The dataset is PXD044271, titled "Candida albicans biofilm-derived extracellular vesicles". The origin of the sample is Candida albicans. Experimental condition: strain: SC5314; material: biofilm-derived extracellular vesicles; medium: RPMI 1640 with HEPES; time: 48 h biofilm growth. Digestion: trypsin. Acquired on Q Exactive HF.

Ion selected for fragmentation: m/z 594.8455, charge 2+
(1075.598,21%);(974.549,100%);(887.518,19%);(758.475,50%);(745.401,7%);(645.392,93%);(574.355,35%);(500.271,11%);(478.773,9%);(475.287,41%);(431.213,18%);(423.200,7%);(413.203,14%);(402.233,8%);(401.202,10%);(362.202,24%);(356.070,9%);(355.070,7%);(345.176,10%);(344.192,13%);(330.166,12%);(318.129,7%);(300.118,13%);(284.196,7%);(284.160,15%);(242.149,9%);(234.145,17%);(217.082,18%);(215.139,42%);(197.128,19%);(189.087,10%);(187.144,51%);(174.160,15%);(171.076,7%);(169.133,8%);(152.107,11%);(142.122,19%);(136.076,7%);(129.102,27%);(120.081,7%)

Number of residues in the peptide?
It contains 11 residues.

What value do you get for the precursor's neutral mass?
The value is 1187.676 Da, the product of (m/z − 1.00728) and 2.

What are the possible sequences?
LTSEIAVIQSK
Est. probability: 0.99

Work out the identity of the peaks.
ion	m/z
y1-H2O+	129.102
internal TS-H2O	171.076
a2+	187.144
internal TS	189.087
b2-H2O+	197.128
b2+	215.139
internal SE	217.082
y2+	234.145
internal IQ	242.149
b3-H2O+	284.160
internal IAV	284.196
internal TSE-H2O	300.118
internal TSE	318.129
internal SEI	330.166
y3-H2O+	344.192
y3-NH3+	345.176
y3+	362.202
internal SEIA	401.202
b4-H2O+	413.203
b4+	431.213
y4+	475.287
y9-H2O++	478.773
y5+	574.355
y6+	645.392
y7+	758.475
y8+	887.518
y9+	974.549
y10+	1075.598

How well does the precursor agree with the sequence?
We calculate m/z 594.8454, so the error is +0.2 ppm.